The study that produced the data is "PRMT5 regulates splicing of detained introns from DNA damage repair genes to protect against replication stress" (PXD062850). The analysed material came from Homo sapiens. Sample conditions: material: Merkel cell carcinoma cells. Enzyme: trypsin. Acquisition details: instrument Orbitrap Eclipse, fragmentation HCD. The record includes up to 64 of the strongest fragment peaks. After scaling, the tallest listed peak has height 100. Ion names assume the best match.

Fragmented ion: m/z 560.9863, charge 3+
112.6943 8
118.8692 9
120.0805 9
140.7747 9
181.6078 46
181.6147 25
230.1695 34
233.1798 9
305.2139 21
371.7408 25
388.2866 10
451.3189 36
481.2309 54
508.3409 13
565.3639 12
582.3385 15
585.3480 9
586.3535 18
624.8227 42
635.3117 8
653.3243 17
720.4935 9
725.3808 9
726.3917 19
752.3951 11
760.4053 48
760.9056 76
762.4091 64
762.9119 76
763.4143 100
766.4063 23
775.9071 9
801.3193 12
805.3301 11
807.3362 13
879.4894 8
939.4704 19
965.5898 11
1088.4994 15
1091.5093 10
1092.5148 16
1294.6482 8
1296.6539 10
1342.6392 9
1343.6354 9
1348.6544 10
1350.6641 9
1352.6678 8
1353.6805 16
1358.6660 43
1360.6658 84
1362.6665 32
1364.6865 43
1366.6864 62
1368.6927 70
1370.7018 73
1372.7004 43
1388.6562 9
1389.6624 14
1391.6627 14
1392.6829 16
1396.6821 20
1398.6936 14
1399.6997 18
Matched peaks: y1 +K(+304.21) at 451.3189, y2 +G at 508.3409, y4 +LV at 720.4935, b3 +(+304.21)-YEQ at 725.3808, whole tag at 305.2139
Interpretation: (+304.21)-YEQVDLVGK(+304.21) with a sodium ion in place of a proton (+21.982 Da) (unlocalised), probability 40%
Precursor neutral mass: 1679.937 Da